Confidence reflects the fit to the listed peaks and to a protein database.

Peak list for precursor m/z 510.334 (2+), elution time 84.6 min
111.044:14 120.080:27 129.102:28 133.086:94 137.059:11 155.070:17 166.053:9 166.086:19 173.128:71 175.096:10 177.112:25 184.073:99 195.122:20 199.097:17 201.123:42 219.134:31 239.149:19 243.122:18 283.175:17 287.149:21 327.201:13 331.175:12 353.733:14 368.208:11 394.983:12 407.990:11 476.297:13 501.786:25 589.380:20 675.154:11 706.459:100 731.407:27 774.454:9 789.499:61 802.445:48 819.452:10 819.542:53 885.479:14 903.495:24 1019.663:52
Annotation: 173.128 = a_2, 201.123 = b_2, 353.733 = y_6(2+), 476.297 = internal PKLH, 589.380 = internal PKLHI, 706.459 = y_6, 789.499 = b_7, 819.542 = y_7, 1019.663 = precursor
Leading candidate: SLLPKLHIV, probability 0.90
Theoretical neutral mass: 1018.6539 Da
Matched intensity: 37%
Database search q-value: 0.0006
Source protein: Chloride intracellular channel protein 3 (CLIC3, O95833)
Residues: 175-183

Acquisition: Species of origin: Homo sapiens. Sample conditions: strain: CAMA-1; material: cell line; health: breast adenocarcinoma (HR+); treatment: abemaciclib. Enzyme: none (no digestion step). Measured on LTQ FT.